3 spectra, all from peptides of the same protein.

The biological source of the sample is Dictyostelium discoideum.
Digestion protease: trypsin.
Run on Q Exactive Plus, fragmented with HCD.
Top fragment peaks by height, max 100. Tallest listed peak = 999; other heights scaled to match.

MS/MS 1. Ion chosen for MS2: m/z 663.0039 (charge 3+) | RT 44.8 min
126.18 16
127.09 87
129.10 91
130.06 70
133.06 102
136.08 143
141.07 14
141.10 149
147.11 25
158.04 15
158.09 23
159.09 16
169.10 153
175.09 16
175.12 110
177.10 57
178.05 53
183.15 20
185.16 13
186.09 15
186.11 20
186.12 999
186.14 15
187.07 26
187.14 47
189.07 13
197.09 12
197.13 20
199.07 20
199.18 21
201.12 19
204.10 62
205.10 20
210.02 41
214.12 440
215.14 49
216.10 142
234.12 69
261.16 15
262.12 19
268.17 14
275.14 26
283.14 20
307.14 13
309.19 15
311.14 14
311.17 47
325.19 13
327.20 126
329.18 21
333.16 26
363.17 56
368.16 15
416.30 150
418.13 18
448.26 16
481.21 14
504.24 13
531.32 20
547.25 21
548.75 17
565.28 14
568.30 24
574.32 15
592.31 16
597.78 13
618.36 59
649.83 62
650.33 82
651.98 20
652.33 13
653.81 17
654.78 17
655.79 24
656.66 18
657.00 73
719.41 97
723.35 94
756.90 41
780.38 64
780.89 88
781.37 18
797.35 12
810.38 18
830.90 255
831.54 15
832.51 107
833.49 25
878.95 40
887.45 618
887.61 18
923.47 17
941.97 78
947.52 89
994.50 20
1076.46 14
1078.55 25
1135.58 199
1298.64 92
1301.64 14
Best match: NVLTNFYGMDLTSDKLR, 0.99
Peak labels: {"136.08": "imm. Y", "158.09": "y1-NH3", "175.12": "y1", "186.12": "a2", "187.14": "int(LT-CO)", "189.07": "int(GM)", "197.09": "b2-NH3", "197.13": "int(LT-H2O)", "214.12": "b2", "215.14": "int(LT)", "216.10": "int(TN)", "234.12": "int(NF-CO)", "262.12": "int(NF)", "283.14": "int(FY-CO)", "309.19": "b3-H2O", "311.14": "int(FY)", "311.17": "int(LTN-H2O)", "327.20": "b3", "329.18": "int(LTN)", "363.17": "int(TNF)", "368.16": "int(FYG)", "416.30": "y3", "531.32": "y4", "568.30": "y10 2+", "618.36": "y5", "649.83": "y11 2+", "650.33": "y11 2+ 13C", "657.00": "precursor-H2O 3+", "719.41": "y6", "723.35": "y12 2+", "780.38": "y13 2+", "780.89": "y13 2+ 13C", "830.90": "y14 2+", "878.95": "y15-NH3 2+", "887.45": "y15 2+", "947.52": "y8", "1078.55": "y9", "1135.58": "y10", "1298.64": "y11"}

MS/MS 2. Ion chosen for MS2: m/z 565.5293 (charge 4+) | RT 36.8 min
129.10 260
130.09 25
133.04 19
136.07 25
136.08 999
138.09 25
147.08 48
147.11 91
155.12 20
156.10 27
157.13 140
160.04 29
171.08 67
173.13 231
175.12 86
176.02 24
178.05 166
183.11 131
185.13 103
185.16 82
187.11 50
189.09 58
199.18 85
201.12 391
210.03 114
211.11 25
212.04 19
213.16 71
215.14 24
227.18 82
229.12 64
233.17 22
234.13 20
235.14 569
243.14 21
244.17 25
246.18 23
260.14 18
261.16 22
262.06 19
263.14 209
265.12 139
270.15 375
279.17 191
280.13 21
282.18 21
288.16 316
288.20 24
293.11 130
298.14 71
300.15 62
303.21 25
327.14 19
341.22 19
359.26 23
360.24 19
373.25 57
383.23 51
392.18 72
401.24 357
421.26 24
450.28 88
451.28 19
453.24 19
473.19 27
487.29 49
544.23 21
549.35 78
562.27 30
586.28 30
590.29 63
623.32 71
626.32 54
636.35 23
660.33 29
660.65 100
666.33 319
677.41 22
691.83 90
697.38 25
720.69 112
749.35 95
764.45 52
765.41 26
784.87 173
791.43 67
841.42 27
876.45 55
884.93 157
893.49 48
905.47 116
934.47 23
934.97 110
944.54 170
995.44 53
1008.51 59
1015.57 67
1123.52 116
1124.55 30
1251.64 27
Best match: VYEVSLADMKDDESQVFRK, 0.99
Peak labels: {"129.10": "y1-H2O", "130.09": "y1-NH3", "136.08": "imm. Y", "147.11": "y1", "157.13": "int(LA-CO)", "173.13": "int(SL-CO)", "183.11": "int(SL-H2O)", "185.13": "int(LA)", "187.11": "int(VS)", "201.12": "int(SL)", "211.11": "int(EV-H2O)", "229.12": "int(EV)", "235.14": "a2", "260.14": "int(MK)", "263.14": "b2", "265.12": "int(YE-CO)", "293.11": "int(YE)", "300.15": "int(LAD)", "303.21": "y2", "392.18": "b3", "450.28": "y3", "549.35": "y4", "562.27": "y9 2+", "590.29": "y15 3+", "623.32": "y16 3+", "626.32": "y10 2+", "666.33": "y17 3+", "677.41": "y5", "691.83": "y11 2+", "720.69": "y18 3+", "749.35": "y12 2+", "764.45": "y6", "784.87": "y13 2+", "841.42": "y14 2+", "876.45": "y7-NH3", "884.93": "y15 2+", "893.49": "y7", "934.47": "y16 2+", "1008.51": "y8", "1251.64": "y10"}

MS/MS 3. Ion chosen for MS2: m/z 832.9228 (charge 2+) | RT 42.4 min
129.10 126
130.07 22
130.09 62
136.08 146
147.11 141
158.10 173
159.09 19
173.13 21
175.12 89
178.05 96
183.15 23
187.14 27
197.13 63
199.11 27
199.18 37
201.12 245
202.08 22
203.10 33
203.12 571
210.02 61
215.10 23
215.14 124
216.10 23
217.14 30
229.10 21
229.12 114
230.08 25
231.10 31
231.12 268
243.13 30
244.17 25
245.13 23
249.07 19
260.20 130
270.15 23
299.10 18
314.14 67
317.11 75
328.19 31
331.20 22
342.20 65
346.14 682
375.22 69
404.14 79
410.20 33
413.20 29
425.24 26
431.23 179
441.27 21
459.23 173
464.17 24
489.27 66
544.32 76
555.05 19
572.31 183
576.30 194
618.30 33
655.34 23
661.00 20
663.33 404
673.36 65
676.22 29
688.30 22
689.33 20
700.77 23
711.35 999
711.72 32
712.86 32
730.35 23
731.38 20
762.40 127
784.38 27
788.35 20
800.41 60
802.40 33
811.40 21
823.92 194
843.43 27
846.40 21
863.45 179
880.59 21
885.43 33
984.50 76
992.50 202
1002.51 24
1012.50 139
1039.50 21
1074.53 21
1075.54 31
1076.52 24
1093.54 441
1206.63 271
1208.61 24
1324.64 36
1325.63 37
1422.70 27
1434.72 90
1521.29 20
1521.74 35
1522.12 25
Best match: MVDILTETVSSNDLK, 0.99
Peak labels: {"129.10": "y1-H2O", "130.09": "y1-NH3", "147.11": "y1", "173.13": "int(TV-CO)", "187.14": "int(LT-CO)", "197.13": "int(LT-H2O)", "201.12": "int(TV)", "202.08": "int(SN)", "203.10": "int(TE-CO)", "203.12": "a2", "215.10": "int(VD)", "215.14": "int(LT)", "229.12": "int(DI)", "230.08": "int(ND)", "231.10": "int(TE)", "231.12": "b2", "260.20": "y2", "299.10": "int(SND-H2O)", "317.11": "int(SND)", "328.19": "int(VDI)", "342.20": "int(DIL)", "346.14": "b3", "375.22": "y3", "404.14": "int(SSND)", "431.23": "a4", "441.27": "int(VDIL)", "459.23": "b4", "489.27": "y4", "544.32": "a5", "572.31": "b5", "576.30": "y5", "655.34": "b6-H2O", "663.33": "y6", "673.36": "b6", "762.40": "y7", "784.38": "b7-H2O", "802.40": "b7", "823.92": "precursor-H2O 2+", "863.45": "y8", "885.43": "b8-H2O", "984.50": "b9-H2O", "992.50": "y9", "1002.51": "b9", "1075.54": "y10-H2O", "1076.52": "y10-NH3", "1093.54": "y10", "1206.63": "y11", "1434.72": "y13"}

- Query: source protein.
  Small ribosomal subunit protein eS1 (rps3a, Q54ZW5).

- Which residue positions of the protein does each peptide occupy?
  VYEVSLADMKDDESQVFRK (64-82), NVLTNFYGMDLTSDKLR (94-110), MVDILTETVSSNDLK (167-181).

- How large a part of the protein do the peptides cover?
  Residues covered: 51; residues in the protein: 273; coverage: 19%.